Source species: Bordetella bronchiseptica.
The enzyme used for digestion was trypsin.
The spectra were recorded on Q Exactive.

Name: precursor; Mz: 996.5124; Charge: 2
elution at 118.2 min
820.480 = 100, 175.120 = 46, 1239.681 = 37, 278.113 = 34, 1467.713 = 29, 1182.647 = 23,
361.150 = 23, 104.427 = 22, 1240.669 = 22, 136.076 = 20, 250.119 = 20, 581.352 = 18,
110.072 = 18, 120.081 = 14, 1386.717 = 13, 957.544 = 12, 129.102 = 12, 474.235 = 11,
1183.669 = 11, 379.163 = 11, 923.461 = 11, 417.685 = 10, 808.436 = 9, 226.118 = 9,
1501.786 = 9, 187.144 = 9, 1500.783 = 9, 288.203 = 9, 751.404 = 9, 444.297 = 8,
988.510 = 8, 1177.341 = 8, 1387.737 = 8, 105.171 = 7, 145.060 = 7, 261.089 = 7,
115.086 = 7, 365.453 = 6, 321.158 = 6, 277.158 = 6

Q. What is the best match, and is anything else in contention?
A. NYTLNFGPQHPAAHGVLR (prob. 99%)

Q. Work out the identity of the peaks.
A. 110.072 imm H, 120.081 imm F, 136.076 imm Y, 175.120 y1+, 226.118 internal-PQ, 250.119 a2+, 261.089 b2-NH3+, 278.113 b2+, 288.203 y2+, 361.150 b3-H2O+, 379.163 b3+, 444.297 y4+, 474.235 b4-H2O+, 581.352 y5+, 820.480 y8+, 957.544 y9+, 1182.647 y11+, 1239.681 y12+, 1386.717 y13+, 1500.783 y14+, 1501.786 y14+ 13C

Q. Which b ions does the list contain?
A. b2 and b3.

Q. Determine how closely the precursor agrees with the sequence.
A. The m/z calculates to 996.5136, so the error is -1.2 ppm.

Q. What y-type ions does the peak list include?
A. y1, y2, y4, y5, y8, y9, y11, y12, y13 and y14.